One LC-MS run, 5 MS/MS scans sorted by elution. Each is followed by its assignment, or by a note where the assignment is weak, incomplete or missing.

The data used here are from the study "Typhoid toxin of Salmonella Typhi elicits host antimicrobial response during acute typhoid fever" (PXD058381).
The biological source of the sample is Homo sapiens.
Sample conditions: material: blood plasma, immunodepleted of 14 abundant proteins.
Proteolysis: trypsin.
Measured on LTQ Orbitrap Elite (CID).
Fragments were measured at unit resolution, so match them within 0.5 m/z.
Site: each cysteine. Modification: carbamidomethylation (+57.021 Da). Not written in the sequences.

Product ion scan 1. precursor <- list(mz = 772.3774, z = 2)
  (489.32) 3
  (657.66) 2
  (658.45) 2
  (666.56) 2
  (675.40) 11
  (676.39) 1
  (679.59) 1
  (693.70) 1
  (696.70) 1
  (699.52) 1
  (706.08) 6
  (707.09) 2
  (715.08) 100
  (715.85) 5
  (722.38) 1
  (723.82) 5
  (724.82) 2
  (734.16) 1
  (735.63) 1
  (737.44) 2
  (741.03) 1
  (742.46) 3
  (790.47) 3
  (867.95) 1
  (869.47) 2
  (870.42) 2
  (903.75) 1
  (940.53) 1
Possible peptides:
* DPNTGRLN[Deamidated]GESNLR, probability 90%
Fragment ions:
  (489.32) 3 [y4]
  (657.66) 2 [none]
  (658.45) 2 [none]
  (666.56) 2 [none]
  (675.40) 11 [y6]
  (676.39) 1 [y6 13C]
  (679.59) 1 [none]
  (693.70) 1 [none]
  (696.70) 1 [none]
  (699.52) 1 [none]
  (706.08) 6 [y13-H2O^2]
  (707.09) 2 [none]
  (715.08) 100 [y13^2]
  (715.85) 5 [none]
  (722.38) 1 [none]
  (723.82) 5 [none]
  (724.82) 2 [none]
  (734.16) 1 [none]
  (735.63) 1 [none]
  (737.44) 2 [none]
  (741.03) 1 [none]
  (742.46) 3 [none]
  (790.47) 3 [y7]
  (867.95) 1 [none]
  (869.47) 2 [b8]
  (870.42) 2 [none]
  (903.75) 1 [none]
  (940.53) 1 [none]

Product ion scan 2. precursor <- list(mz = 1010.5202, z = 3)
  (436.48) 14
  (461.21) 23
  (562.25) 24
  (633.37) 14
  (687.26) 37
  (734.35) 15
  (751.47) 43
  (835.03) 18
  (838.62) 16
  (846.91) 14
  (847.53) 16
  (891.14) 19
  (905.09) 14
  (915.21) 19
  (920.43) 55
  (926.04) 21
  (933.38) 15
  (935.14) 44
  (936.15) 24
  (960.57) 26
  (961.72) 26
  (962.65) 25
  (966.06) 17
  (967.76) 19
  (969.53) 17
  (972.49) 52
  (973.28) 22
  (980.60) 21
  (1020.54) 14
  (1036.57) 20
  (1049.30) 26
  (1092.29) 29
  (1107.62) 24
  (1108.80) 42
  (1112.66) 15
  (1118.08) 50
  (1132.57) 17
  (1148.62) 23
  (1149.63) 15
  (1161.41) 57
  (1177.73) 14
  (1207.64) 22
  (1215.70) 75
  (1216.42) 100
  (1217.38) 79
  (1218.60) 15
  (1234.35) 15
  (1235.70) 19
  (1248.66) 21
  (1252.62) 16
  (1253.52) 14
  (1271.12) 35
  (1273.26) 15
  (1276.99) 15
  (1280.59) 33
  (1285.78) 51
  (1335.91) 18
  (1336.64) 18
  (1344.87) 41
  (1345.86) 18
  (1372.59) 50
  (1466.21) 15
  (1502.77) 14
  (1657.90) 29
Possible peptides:
* N[Deamidated]GVAQEPVHLDSPAIKHQFLLTGDTQGR, probability 65%
* NGVAQ[Deamidated]EPVHLDSPAIKHQFLLTGDTQGR, probability 25%
Fragment ions under the best match:
  (436.48) 14 [none]
  (461.21) 23 [y4]
  (562.25) 24 [none]
  (633.37) 14 [y6]
  (687.26) 37 [none]
  (734.35) 15 [y7]
  (751.47) 43 [none]
  (835.03) 18 [none]
  (838.62) 16 [none]
  (846.91) 14 [none]
  (847.53) 16 [y8]
  (891.14) 19 [none]
  (905.09) 14 [none]
  (915.21) 19 [none]
  (920.43) 55 [y25^3]
  (926.04) 21 [y17-H2O^2]
  (933.38) 15 [b9]
  (935.14) 44 [y17^2]
  (936.15) 24 [none]
  (960.57) 26 [y9]
  (961.72) 26 [none]
  (962.65) 25 [none]
  (966.06) 17 [none]
  (967.76) 19 [none]
  (969.53) 17 [none]
  (972.49) 52 [y27^3]
  (973.28) 22 [none]
  (980.60) 21 [none]
  (1020.54) 14 [none]
  (1036.57) 20 [none]
  (1049.30) 26 [y19^2]
  (1092.29) 29 [b20^2]
  (1107.62) 24 [y10]
  (1108.80) 42 [y20-H2O^2]
  (1112.66) 15 [none]
  (1118.08) 50 [y20^2]
  (1132.57) 17 [none]
  (1148.62) 23 [b21^2]
  (1149.63) 15 [none]
  (1161.41) 57 [none]
  (1177.73) 14 [none]
  (1207.64) 22 [none]
  (1215.70) 75 [y22^2]
  (1216.42) 100 [none]
  (1217.38) 79 [none]
  (1218.60) 15 [none]
  (1234.35) 15 [none]
  (1235.70) 19 [y11]
  (1248.66) 21 [b12]
  (1252.62) 16 [none]
  (1253.52) 14 [none]
  (1271.12) 35 [none]
  (1273.26) 15 [none]
  (1276.99) 15 [none]
  (1280.59) 33 [y23^2]
  (1285.78) 51 [none]
  (1335.91) 18 [b25^2]
  (1336.64) 18 [none]
  (1344.87) 41 [none]
  (1345.86) 18 [none]
  (1372.59) 50 [y12]
  (1466.21) 15 [none]
  (1502.77) 14 [none]
  (1657.90) 29 [b16]

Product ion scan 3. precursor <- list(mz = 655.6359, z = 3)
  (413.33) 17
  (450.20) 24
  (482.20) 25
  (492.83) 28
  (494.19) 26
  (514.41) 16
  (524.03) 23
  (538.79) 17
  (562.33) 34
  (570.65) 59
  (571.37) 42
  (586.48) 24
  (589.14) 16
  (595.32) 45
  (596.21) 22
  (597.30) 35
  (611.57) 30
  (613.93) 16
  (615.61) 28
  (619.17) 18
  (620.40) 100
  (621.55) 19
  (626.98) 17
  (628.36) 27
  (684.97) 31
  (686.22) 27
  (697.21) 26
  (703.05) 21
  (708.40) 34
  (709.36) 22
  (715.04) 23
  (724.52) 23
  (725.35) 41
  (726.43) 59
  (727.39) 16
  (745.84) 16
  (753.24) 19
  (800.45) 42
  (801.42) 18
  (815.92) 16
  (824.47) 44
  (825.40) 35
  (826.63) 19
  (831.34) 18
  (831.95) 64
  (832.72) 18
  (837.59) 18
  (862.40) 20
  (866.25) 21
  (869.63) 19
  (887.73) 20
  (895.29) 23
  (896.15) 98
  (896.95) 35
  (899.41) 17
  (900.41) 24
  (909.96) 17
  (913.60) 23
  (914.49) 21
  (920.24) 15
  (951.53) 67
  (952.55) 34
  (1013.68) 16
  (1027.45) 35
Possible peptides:
* HQDFNSAVQLVEN[Deamidated]FCR, probability 98%
Fragment ions:
  (413.33) 17 [none]
  (450.20) 24 [b8^2]
  (482.20) 25 [y3]
  (492.83) 28 [none]
  (494.19) 26 [none]
  (514.41) 16 [b9^2]
  (524.03) 23 [none]
  (538.79) 17 [none]
  (562.33) 34 [none]
  (570.65) 59 [b10^2]
  (571.37) 42 [none]
  (586.48) 24 [none]
  (589.14) 16 [none]
  (595.32) 45 [none]
  (596.21) 22 [none]
  (597.30) 35 [y4]
  (611.57) 30 [none]
  (613.93) 16 [none]
  (615.61) 28 [none]
  (619.17) 18 [y10^2]
  (620.40) 100 [b11^2]
  (621.55) 19 [none]
  (626.98) 17 [none]
  (628.36) 27 [none]
  (684.97) 31 [b12^2]
  (686.22) 27 [none]
  (697.21) 26 [none]
  (703.05) 21 [none]
  (708.40) 34 [none]
  (709.36) 22 [none]
  (715.04) 23 [none]
  (724.52) 23 [none]
  (725.35) 41 [none]
  (726.43) 59 [y5]
  (727.39) 16 [y5 13C]
  (745.84) 16 [none]
  (753.24) 19 [none]
  (800.45) 42 [b7]
  (801.42) 18 [b7 13C]
  (815.92) 16 [b14^2]
  (824.47) 44 [none]
  (825.40) 35 [none]
  (826.63) 19 [none]
  (831.34) 18 [none]
  (831.95) 64 [none]
  (832.72) 18 [none]
  (837.59) 18 [none]
  (862.40) 20 [none]
  (866.25) 21 [none]
  (869.63) 19 [none]
  (887.73) 20 [none]
  (895.29) 23 [none]
  (896.15) 98 [b15^2]
  (896.95) 35 [none]
  (899.41) 17 [b8]
  (900.41) 24 [none]
  (909.96) 17 [none]
  (913.60) 23 [none]
  (914.49) 21 [none]
  (920.24) 15 [none]
  (951.53) 67 [none]
  (952.55) 34 [none]
  (1013.68) 16 [none]
  (1027.45) 35 [b9]

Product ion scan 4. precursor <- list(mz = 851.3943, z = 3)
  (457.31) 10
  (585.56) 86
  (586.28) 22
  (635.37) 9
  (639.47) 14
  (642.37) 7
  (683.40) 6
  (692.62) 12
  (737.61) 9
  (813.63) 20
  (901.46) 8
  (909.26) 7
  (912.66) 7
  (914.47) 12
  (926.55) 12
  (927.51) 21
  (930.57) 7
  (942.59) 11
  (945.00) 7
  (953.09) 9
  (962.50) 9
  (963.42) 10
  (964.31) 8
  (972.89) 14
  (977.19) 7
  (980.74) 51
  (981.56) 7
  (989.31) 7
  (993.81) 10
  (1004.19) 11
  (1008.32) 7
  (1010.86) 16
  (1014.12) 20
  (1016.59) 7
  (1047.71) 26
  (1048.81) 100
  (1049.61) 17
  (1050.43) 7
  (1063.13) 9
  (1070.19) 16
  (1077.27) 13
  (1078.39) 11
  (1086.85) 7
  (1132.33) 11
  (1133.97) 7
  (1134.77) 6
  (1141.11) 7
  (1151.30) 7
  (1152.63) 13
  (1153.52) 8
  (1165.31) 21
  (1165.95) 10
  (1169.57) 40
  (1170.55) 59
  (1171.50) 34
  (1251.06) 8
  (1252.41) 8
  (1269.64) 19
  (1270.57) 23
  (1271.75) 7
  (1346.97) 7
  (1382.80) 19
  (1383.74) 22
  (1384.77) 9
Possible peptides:
* TLEIPGNSDPNMIPDGDFN[Deamidated]SYVR, probability 40%
Fragment ions:
  (457.31) 10 [b4]
  (585.56) 86 [none]
  (586.28) 22 [none]
  (635.37) 9 [b12^2]
  (639.47) 14 [y5]
  (642.37) 7 [y11^2]
  (683.40) 6 [none]
  (692.62) 12 [none]
  (737.61) 9 [none]
  (813.63) 20 [y14^2]
  (901.46) 8 [y7]
  (909.26) 7 [none]
  (912.66) 7 [none]
  (914.47) 12 [y16^2]
  (926.55) 12 [none]
  (927.51) 21 [b9]
  (930.57) 7 [none]
  (942.59) 11 [none]
  (945.00) 7 [none]
  (953.09) 9 [none]
  (962.50) 9 [y17-H2O^2]
  (963.42) 10 [none]
  (964.31) 8 [none]
  (972.89) 14 [none]
  (977.19) 7 [none]
  (980.74) 51 [none]
  (981.56) 7 [none]
  (989.31) 7 [none]
  (993.81) 10 [none]
  (1004.19) 11 [none]
  (1008.32) 7 [none]
  (1010.86) 16 [none]
  (1014.12) 20 [none]
  (1016.59) 7 [none]
  (1047.71) 26 [none]
  (1048.81) 100 [y19^2]
  (1049.61) 17 [none]
  (1050.43) 7 [none]
  (1063.13) 9 [none]
  (1070.19) 16 [none]
  (1077.27) 13 [none]
  (1078.39) 11 [none]
  (1086.85) 7 [none]
  (1132.33) 11 [none]
  (1133.97) 7 [none]
  (1134.77) 6 [none]
  (1141.11) 7 [none]
  (1151.30) 7 [none]
  (1152.63) 13 [y10-H2O]
  (1153.52) 8 [none]
  (1165.31) 21 [none]
  (1165.95) 10 [none]
  (1169.57) 40 [y21^2]
  (1170.55) 59 [y10]
  (1171.50) 34 [y10 13C]
  (1251.06) 8 [none]
  (1252.41) 8 [none]
  (1269.64) 19 [b12]
  (1270.57) 23 [none]
  (1271.75) 7 [none]
  (1346.97) 7 [none]
  (1382.80) 19 [b13]
  (1383.74) 22 [none]
  (1384.77) 9 [none]

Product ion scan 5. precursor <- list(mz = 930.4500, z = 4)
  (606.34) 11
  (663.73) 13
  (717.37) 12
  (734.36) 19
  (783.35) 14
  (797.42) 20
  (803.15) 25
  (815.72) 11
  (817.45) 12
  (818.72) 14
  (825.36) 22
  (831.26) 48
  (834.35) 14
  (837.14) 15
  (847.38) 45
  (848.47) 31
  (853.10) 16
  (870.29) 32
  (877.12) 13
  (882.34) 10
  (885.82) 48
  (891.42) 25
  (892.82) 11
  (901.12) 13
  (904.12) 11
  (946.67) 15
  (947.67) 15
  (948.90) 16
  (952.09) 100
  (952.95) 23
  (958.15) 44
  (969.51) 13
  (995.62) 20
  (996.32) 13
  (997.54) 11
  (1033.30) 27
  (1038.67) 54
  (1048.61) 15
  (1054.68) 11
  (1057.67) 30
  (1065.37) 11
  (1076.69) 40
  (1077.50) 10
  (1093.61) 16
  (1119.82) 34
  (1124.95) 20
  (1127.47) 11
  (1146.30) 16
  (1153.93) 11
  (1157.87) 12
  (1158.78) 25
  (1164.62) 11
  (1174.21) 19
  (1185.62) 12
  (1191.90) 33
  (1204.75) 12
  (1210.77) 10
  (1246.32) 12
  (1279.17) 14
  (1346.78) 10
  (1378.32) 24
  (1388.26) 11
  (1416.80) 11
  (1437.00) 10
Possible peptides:
* TPGIWLLHCHVTDHIHAGMETTYTVLQNEDTK selected as M+1, probability 65%
Fragment ions:
  (606.34) 11 [y5]
  (663.73) 13 [none]
  (717.37) 12 [none]
  (734.36) 19 [y6]
  (783.35) 14 [none]
  (797.42) 20 [none]
  (803.15) 25 [none]
  (815.72) 11 [none]
  (817.45) 12 [none]
  (818.72) 14 [none]
  (825.36) 22 [none]
  (831.26) 48 [none]
  (834.35) 14 [none]
  (837.14) 15 [y14^2 or b22^3]
  (847.38) 45 [y7]
  (848.47) 31 [y7 13C]
  (853.10) 16 [none]
  (870.29) 32 [none]
  (877.12) 13 [none]
  (882.34) 10 [none]
  (885.82) 48 [none]
  (891.42) 25 [none]
  (892.82) 11 [none]
  (901.12) 13 [y16^2]
  (904.12) 11 [none]
  (946.67) 15 [y8]
  (947.67) 15 [none]
  (948.90) 16 [none]
  (952.09) 100 [none]
  (952.95) 23 [none]
  (958.15) 44 [b25^3]
  (969.51) 13 [y17^2]
  (995.62) 20 [none]
  (996.32) 13 [none]
  (997.54) 11 [none]
  (1033.30) 27 [none]
  (1038.67) 54 [none]
  (1048.61) 15 [none]
  (1054.68) 11 [none]
  (1057.67) 30 [none]
  (1065.37) 11 [none]
  (1076.69) 40 [none]
  (1077.50) 10 [none]
  (1093.61) 16 [none]
  (1119.82) 34 [none]
  (1124.95) 20 [none]
  (1127.47) 11 [none]
  (1146.30) 16 [none]
  (1153.93) 11 [b20^2]
  (1157.87) 12 [none]
  (1158.78) 25 [none]
  (1164.62) 11 [none]
  (1174.21) 19 [none]
  (1185.62) 12 [none]
  (1191.90) 33 [none]
  (1204.75) 12 [none]
  (1210.77) 10 [y10]
  (1246.32) 12 [none]
  (1279.17) 14 [none]
  (1346.78) 10 [none]
  (1378.32) 24 [none]
  (1388.26) 11 [none]
  (1416.80) 11 [none]
  (1437.00) 10 [none]